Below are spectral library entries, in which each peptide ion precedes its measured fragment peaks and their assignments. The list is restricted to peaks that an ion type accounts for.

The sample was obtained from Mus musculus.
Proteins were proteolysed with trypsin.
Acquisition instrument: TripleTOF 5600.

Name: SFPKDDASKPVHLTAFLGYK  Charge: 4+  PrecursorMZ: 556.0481
110.073 [331][immonium H]  120.083 [682][immonium F]  129.102 [542][y1-H2O]  130.086 [144][y1-NH3]  136.076 [298][immonium Y]
147.113 [127][y1]  198.123 [54][SK-H2O internal]  207.112 [1000][a2]  216.131 [91][SK internal]  223.153 [80][HL-CO internal]
231.060 [64][DD internal]  235.107 [70][b2]  251.148 [175][HL internal]  310.179 [133][y2]  334.184 [170][PVH internal]
341.185 [75][y6-NH3 2+]  367.194 [185][y3]  447.273 [75][PVHL internal]  456.204 [74][PKDD internal]  480.278 [138][y4]
619.350 [75][PVHLTA internal]  627.356 [127][y5]  698.378 [92][y6]  766.425 [80][y14 2+]  799.443 [85][y7]
912.520 [117][y8]  1049.563 [59][y9]  1245.688 [58][y11]
Match probability: 0.99

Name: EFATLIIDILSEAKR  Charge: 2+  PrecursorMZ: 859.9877
120.081 [121][immonium F]  175.119 [214][y1]  187.143 [87][TL-CO internal]  215.139 [114][TL internal]  249.121 [334][a2]
259.105 [167][b2-H2O]  277.119 [340][b2]  286.187 [109][y2-NH3]  320.158 [76][a3]  330.143 [147][b3-H2O]
342.199 [140][IID internal]  348.152 [80][b3]  374.251 [146][y3]  431.197 [341][b4-H2O]  449.203 [147][b4]
503.297 [88][y4]  534.291 [114][a5]  544.284 [153][b5-H2O]  562.278 [100][b5]  590.322 [241][y5]
657.359 [133][b6-H2O]  675.368 [87][b6]  686.388 [80][y6-NH3]  703.406 [253][y6]  798.474 [90][y7-H2O]
816.502 [411][y7]  931.515 [1000][y8]  1044.595 [860][y9]  1139.673 [98][y10-H2O]  1157.695 [746][y10]
1270.768 [458][y11]  1371.814 [87][y12]
Match probability: 0.99